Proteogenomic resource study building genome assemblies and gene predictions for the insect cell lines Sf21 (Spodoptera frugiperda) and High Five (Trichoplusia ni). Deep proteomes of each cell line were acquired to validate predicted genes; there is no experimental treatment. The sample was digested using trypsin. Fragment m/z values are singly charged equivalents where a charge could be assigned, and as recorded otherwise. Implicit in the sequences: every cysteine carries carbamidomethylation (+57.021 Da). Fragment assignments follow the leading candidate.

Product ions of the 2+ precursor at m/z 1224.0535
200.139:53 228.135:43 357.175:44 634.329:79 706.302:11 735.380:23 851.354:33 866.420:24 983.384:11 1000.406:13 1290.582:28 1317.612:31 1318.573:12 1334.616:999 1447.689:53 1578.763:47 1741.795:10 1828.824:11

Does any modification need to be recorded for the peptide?
No, nothing to report.

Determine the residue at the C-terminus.
The residue is arginine (R).

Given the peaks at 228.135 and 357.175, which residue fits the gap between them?
gap=129.040; residue=glutamate (E); residue mass=129.043

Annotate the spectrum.
y5 at 634.329; y6 at 735.380; y7 at 866.420; y11 at 1334.616; y12 at 1447.689; y13 at 1578.763; y14 at 1741.795; y15 at 1828.824; b2 at 228.135; b3 at 357.175; b6 at 706.302; b8 at 1000.406; y11-NH3 at 1317.612; b7-H2O at 851.354; b8-NH3 at 983.384; a2 at 200.139

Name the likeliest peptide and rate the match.
NIEFDSYMIPQNEMTPTNFR
Probability correct: 0.99

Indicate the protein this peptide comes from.
Cytochrome c oxidase subunit 2 (COII, E7EEQ5, Trichoplusia ni), residues 120 to 139; the same sequence is also encoded elsewhere (other genes: 1).

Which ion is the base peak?
m/z: 1334.616 | Ion: y11 | Description: the last 11 residues (PQNEMTPTNFR), charge 1+

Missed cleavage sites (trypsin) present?
Missed sites: 0.